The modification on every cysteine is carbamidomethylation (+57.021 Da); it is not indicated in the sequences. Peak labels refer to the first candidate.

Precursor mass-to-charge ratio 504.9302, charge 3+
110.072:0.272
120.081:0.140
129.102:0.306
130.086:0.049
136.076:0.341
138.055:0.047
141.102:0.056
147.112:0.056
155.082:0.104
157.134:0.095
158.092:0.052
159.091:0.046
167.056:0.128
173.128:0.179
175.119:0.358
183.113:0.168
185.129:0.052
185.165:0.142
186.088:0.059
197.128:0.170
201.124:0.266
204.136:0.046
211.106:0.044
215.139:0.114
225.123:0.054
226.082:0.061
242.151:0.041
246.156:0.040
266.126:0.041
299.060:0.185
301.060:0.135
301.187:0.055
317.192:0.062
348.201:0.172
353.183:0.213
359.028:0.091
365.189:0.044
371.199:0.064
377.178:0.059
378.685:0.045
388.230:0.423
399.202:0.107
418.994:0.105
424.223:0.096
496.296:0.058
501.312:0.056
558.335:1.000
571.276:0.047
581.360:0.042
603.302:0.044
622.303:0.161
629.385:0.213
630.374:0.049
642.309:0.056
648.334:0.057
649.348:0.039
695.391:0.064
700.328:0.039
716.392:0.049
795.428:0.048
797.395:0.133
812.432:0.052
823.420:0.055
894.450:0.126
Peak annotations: 558.34 is y6, 388.23 is y4, 175.12 is y1, 353.18 is b3-H2O, 215.14 is a2, 424.22 is b4-H2O, 317.19 is y3, 501.31 is y5, 642.31 is b6, 225.12 is b2-H2O, 158.09 is y1-NH3, 571.28 is b5, 242.15 is internal-AGI, 246.16 is y2
Likeliest peptide: ELQAEANQAGIAAAR
ID confidence: almost certain
Mods: none; Formula: C62H105N21O23; Precursor mass error: -0.3 ppm; Matched intensity: 34%; Bonds covered: 8 of 14; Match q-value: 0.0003; From protein: Uncharacterized protein (SMACR_04508, A0A8S8ZUT6); Residues: 989-1003; Organism: Sordaria macrospora; Order taken from the database: E1-E5, N7-A9

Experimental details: Sample species: Sordaria macrospora. Sample details: material: mycelium; medium: biomalt maize medium (BMM), liquid; time: 3 days growth; extract: anti-TagRFP-T pulldown, in-gel tryptic digest. Proteins were cut into peptides with trypsin. Instrument for these spectra: Q Exactive HF. Fragment peaks have been charge-reduced to 1+ wherever their charge could be determined.